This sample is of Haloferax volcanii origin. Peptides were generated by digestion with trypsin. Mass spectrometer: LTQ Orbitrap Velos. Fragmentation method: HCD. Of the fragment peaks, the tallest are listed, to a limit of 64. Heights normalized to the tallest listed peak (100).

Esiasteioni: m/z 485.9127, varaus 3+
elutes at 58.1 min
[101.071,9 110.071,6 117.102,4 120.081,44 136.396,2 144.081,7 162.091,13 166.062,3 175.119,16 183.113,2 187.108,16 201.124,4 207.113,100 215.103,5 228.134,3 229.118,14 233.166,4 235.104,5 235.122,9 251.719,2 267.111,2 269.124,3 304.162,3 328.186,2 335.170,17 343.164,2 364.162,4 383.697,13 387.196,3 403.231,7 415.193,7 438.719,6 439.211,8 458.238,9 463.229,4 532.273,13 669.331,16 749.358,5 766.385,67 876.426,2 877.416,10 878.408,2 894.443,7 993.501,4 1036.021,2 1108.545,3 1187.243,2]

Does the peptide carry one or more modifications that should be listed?
The answer is no.

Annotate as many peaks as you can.
175.119 -> y1 +R; 304.162 -> y2 +E; 403.231 -> y3 +V; 532.273 -> y4 +E; 669.331 -> y5 +H; 335.170 -> y5^2; 766.385 -> y6 +P; 383.697 -> y6^2; 894.443 -> y7 +Q; 1108.545 -> y9 +DV; 749.358 -> y6-17; 876.426 -> y7-18; 877.416 -> y7-17; 438.719 -> y7-18^2; 439.211 -> y7-17^2; 207.113 -> a2; 187.108 -> int(DV-28); 201.124 -> int(LD-28); 215.103 -> int(DV); 228.134 -> int(VQ); 229.118 -> int(LD); 267.111 -> int(HE); 328.186 -> int(LDV); 364.162 -> int(PHE); 463.229 -> int(PHEV); 101.071 -> immonium Q; 110.071 -> immonium H; 120.081 -> immonium F

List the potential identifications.
SFLDVQPHEVER
Certainty: near certain
Other possibilities: none found